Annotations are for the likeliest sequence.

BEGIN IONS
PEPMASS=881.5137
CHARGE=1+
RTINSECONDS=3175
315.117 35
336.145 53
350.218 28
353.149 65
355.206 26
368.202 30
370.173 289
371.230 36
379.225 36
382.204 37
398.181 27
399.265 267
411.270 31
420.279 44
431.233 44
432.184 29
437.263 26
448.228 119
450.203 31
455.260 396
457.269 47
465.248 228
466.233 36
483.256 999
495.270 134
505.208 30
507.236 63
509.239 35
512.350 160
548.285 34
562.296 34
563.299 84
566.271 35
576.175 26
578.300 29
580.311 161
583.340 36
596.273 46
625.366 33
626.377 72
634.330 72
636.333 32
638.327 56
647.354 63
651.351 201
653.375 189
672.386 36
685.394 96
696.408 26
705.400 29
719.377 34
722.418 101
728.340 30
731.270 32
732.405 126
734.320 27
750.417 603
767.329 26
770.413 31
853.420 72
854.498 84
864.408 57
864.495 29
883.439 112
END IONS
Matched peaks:
353.149 b4-NH3
370.173 b4
399.265 y4
455.260 a5
465.248 b5-H2O
466.233 b5-NH3
483.256 b5
512.350 y5
562.296 b6-H2O
563.299 b6-NH3
580.311 b6
626.377 y6
634.330 b7-NH3
651.351 b7
722.418 a8
732.405 b8-H2O
750.417 b8
864.495 p-NH3
Top hit: SPANLPAVL, 99%
Chemical formula: C40H68N10O12; Backbone bonds with an ion: 6 of 8; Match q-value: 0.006; Taxon: Homo sapiens; Measured neutral mass: 880.506 Da; Order not shown by the fragments: S1-A3

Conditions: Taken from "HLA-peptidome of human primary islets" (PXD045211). Origin (species): Homo sapiens. Recorded for this sample: material: pancreatic islets; clinical group: non-diabetic donor; treatment: none (untreated); extract: HLA class I-bound peptides (W6/32 immunoprecipitation). The peptides were not produced by a protease digestion step. Measurements were performed with timsTOF SCP as the instrument.